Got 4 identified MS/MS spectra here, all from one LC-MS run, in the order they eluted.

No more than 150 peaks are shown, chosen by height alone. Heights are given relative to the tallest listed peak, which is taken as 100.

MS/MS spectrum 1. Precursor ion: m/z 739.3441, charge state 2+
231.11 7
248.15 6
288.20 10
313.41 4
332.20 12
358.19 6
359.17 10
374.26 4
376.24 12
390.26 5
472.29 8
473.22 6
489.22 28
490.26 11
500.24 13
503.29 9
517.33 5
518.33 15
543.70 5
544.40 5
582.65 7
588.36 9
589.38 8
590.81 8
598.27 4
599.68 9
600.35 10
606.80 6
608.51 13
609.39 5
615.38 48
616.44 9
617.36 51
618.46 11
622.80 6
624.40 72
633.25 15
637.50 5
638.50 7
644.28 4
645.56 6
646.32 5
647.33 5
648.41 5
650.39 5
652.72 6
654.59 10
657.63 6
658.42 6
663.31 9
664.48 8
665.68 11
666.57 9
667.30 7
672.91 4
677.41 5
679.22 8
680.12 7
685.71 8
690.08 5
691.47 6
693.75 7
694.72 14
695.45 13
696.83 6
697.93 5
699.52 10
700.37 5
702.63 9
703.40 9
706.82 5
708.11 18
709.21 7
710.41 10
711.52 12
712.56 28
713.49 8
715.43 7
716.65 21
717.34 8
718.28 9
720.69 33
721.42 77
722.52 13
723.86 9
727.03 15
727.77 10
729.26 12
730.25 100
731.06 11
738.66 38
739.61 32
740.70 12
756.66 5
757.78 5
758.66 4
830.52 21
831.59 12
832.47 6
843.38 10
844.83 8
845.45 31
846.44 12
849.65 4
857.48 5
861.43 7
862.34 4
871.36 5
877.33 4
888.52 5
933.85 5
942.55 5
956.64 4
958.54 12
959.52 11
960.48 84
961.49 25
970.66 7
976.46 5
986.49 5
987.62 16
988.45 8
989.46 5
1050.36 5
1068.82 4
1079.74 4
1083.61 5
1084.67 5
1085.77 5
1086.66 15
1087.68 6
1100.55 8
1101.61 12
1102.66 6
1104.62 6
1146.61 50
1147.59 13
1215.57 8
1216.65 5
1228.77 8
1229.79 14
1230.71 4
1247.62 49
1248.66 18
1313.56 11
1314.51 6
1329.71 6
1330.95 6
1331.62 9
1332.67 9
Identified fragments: 374.26 [y3] | 503.29 [y4] | 617.36 [y5] | 845.45 [y7] | 960.48 [y8] | 1146.61 [y9] | 1247.62 [y10] | 624.40 [y10++] | 231.11 [b2] | 332.20 [b3] | 518.33 [b4] | 633.25 [b5] | 861.43 [b7] | 1104.62 [b9] | 1331.62 [b11] | 600.35 [y5-NH3] | 942.55 [y8-H2O] | 500.24 [b4-H2O] | 843.38 [b7-H2O] | 1215.57 [b10-NH3] | 1313.56 [b11-H2O] | 615.38 [b5-H2O or y10-H2O++] | 618.46 [y5 isotope] | 846.44 [y7 isotope] | 862.34 [b7 isotope] | 961.49 [y8 isotope] | 1147.59 [y9 isotope] | 1216.65 [b10-NH3 isotope] | 1248.66 [y10 isotope] | 1332.67 [b11 isotope]
Possible identities:
1) TETWDDINEQVK: 99%

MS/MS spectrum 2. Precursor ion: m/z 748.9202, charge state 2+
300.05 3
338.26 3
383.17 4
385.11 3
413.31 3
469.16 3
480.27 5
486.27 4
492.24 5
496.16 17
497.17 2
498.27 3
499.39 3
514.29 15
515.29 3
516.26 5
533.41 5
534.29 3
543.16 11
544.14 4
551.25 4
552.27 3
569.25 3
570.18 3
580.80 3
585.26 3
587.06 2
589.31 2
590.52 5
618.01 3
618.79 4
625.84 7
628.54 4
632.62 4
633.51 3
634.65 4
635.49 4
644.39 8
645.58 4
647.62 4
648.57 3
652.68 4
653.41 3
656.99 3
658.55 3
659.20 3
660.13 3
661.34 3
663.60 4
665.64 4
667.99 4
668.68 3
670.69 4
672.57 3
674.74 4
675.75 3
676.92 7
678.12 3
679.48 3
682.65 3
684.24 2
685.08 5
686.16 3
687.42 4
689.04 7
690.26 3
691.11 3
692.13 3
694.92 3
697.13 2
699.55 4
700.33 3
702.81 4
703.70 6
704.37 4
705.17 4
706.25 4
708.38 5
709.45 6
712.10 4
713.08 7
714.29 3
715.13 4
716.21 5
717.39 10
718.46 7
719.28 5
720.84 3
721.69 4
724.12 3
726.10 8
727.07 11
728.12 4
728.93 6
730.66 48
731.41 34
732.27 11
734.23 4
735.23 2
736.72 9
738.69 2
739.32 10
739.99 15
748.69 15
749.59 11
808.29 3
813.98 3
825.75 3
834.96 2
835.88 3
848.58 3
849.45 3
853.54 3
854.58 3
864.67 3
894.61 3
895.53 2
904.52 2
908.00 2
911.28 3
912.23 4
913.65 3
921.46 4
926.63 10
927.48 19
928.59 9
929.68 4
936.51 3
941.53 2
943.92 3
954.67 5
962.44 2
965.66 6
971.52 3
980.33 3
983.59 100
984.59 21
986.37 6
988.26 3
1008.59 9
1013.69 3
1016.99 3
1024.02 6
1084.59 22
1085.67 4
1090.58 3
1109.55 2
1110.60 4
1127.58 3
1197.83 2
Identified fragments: 644.39 [y6] | 983.59 [y9] | 1084.59 [y10] | 413.31 [b4] | 514.29 [b5] | 853.54 [b8] | 496.16 [b5-H2O] | 936.51 [b9-H2O] | 486.27 [a5] | 543.16 [y5 or y10++] | 739.99 [precursor-H2O++] | 497.17 [b5-H2O isotope] | 515.29 [b5 isotope] | 645.58 [y6 isotope] | 984.59 [y9 isotope] | 1085.67 [y10 isotope]
Possible identities:
1) EVALTPELTPTVAR: 90%

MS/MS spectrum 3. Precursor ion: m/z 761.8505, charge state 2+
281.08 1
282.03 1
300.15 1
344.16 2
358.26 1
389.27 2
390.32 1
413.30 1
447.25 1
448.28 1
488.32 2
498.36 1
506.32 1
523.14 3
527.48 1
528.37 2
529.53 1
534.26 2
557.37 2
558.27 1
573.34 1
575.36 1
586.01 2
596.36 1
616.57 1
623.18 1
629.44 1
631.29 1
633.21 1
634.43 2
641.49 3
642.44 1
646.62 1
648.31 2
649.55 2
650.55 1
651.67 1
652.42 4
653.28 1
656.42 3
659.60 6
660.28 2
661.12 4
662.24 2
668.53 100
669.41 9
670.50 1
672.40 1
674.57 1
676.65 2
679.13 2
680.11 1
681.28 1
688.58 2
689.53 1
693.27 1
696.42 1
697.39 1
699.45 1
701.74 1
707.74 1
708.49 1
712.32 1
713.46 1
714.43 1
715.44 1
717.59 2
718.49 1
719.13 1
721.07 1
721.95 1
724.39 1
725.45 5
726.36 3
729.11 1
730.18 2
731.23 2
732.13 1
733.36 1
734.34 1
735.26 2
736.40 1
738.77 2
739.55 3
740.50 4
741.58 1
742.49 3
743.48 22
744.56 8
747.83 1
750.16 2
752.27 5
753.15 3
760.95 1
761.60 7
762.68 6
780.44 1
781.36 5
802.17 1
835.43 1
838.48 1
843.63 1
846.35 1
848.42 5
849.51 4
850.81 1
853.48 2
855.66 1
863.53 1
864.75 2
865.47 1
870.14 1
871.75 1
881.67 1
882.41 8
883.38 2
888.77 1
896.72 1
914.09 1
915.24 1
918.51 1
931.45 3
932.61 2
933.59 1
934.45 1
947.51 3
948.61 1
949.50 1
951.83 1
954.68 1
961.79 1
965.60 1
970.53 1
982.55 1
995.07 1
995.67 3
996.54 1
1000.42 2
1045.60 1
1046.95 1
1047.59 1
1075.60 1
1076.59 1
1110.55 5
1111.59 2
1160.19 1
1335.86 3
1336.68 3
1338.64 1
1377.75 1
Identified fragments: 652.42 [y5] | 781.36 [y6] | 882.41 [y7] | 1110.55 [y9] | 641.49 [b6] | 742.49 [b7] | 634.43 [y5-H2O] | 725.45 [b7-NH3] | 642.44 [b6 isotope] | 653.28 [y5 isotope] | 726.36 [b7-NH3 isotope] | 883.38 [y7 isotope] | 1111.59 [y9 isotope]
Possible identities:
1) ALDLDLTEEDM(ox)NK: 99%

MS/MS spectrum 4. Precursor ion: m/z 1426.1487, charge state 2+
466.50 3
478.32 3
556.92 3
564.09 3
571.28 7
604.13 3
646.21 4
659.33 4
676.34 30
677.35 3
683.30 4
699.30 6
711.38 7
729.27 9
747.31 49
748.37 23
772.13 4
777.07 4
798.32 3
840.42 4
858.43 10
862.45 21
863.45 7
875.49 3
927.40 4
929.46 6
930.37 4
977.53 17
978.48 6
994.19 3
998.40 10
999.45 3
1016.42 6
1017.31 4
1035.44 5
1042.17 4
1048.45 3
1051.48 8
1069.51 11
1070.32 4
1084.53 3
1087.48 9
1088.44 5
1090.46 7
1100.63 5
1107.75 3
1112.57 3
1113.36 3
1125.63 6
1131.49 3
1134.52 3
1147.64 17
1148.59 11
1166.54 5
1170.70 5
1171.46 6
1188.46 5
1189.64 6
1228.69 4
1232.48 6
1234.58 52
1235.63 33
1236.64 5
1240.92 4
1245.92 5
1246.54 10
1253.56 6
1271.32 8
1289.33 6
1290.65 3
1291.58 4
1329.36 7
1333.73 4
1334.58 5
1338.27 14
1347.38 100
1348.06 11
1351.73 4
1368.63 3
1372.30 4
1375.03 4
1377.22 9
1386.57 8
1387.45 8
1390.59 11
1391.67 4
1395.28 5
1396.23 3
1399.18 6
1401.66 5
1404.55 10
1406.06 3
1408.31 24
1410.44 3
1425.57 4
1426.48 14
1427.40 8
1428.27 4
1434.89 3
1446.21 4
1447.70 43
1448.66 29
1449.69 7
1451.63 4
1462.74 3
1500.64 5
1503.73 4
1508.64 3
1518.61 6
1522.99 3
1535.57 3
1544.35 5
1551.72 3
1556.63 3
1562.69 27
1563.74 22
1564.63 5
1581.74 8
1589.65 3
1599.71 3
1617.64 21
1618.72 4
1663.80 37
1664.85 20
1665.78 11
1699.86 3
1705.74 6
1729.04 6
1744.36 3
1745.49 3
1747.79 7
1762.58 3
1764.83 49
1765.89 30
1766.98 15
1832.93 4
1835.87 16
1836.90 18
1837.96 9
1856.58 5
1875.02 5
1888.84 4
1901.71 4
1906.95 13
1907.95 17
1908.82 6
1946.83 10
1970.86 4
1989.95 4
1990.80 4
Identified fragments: 478.32 [y4] | 676.34 [y6] | 747.31 [y7] | 862.45 [y8] | 977.53 [y9] | 1090.46 [y10] | 1147.64 [y11] | 1234.58 [y12] | 1333.73 [y13] | 1390.59 [y14] | 1447.70 [y15] | 1562.69 [y16] | 1663.80 [y17] | 1764.83 [y18] | 1835.87 [y19] | 1906.95 [y20] | 1347.38 [y28++] | 729.27 [b8] | 1016.42 [b11] | 1087.48 [b12] | 1188.46 [b13] | 1404.55 [b15] | 1518.61 [b17] | 1617.64 [b18] | 1989.95 [b22] | 659.33 [y6-NH3] | 1747.79 [y18-NH3] | 1338.27 [y28-H2O++] | 711.38 [b8-H2O] | 798.32 [b9-H2O] | 927.40 [b10-H2O] | 998.40 [b11-H2O] | 1069.51 [b12-H2O] | 1386.57 [b15-H2O] | 1500.64 [b17-H2O] | 1599.71 [b18-H2O] | 1589.65 [a18] | 677.35 [y6 isotope] | 748.37 [y7 isotope] | 863.45 [y8 isotope] | 978.48 [y9 isotope] | 999.45 [b11-H2O isotope] | 1017.31 [b11 isotope] | 1070.32 [b12-H2O isotope] | 1088.44 [b12 isotope] | 1148.59 [y11 isotope] | 1235.63 [y12 isotope] | 1387.45 [b15-H2O isotope] | 1391.67 [y14 isotope] | 1448.66 [y15 isotope] | 1563.74 [y16 isotope] | 1618.72 [b18 isotope] | 1664.85 [y17 isotope] | 1765.89 [y18 isotope] | 1836.90 [y19 isotope] | 1907.95 [y20 isotope] | 1990.80 [b22 isotope]
Possible identities:
1) SAPDASAESEAATTDGGVSGLDDAPTVFGR: 99%

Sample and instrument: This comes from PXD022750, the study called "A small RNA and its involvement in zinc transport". Sample species: Haloferax volcanii. The study characterises the small RNA s479 of the halophilic archaeon Haloferax volcanii by comparing a s479 deletion strain with the wild type. Triplicate cultures of each strain were split into cytosolic and membrane fractions, and each fraction was analysed by label-free GeLC-MS/MS to find proteins under s479 control. Conditions of this sample: strain: H66; genotype: wild type; material: cells; extract: cytosolic fraction; medium: Hv-Ca medium with uracil; time: exponential phase (OD650 0.6-0.74). Digestion of the proteins employed trypsin. Fragment spectra were generated by CID and measured on LTQ Orbitrap Velos. Fragments were measured at unit resolution, so match them within 0.5 m/z.